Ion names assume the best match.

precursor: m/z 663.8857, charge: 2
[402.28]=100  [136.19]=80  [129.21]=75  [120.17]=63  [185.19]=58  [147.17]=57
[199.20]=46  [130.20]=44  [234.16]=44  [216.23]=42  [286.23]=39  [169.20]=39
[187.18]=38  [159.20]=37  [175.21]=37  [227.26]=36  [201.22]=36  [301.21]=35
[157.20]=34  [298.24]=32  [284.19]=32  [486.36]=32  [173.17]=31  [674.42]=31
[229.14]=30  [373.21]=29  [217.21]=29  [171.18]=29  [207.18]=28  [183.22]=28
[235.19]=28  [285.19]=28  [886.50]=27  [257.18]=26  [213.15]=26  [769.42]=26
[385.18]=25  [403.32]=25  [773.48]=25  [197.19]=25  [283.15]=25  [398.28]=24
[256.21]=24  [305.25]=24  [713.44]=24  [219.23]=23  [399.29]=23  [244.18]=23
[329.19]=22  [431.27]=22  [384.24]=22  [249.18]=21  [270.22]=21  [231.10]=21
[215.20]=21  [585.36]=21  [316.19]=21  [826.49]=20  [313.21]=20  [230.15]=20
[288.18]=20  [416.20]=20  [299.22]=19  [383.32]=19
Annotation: 129.21: y1-18 | 147.17: y1 | 169.20: b2-17 | 234.16: y2 | 283.15: b3-18 | 284.19: b3-17 | 288.18: y3-17 | 301.21: b3 | 305.25: y3 | 384.24: y4-18 | 385.18: y4-17 | 398.28: b4-18 | 402.28: y4 | 403.32: y4 13C | 416.20: b4 | 713.44: b7 | 826.49: b8
Ranking:
#1 KGDDILALVPASK | 99%
Modified residues: none | Error: +1.0 ppm | Backbone bonds with an ion: 8 of 12 | Taxon: Apis mellifera | Neutral mass: 1325.757 Da | Stretches of unproven order: K1-D3, I5-A7

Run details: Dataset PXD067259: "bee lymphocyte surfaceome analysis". The origin of the sample is Apis mellifera. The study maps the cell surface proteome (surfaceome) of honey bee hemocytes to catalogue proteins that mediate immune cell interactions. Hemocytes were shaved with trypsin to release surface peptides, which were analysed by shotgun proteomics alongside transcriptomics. Sample details: material: hemocytes; extract: cell-surface tryptic shaving peptides. The protease here was trypsin. MS instrument: Orbitrap Exploris 240 | fragmentation: HCD. Fragment masses are of low resolution, good to about 0.5 m/z.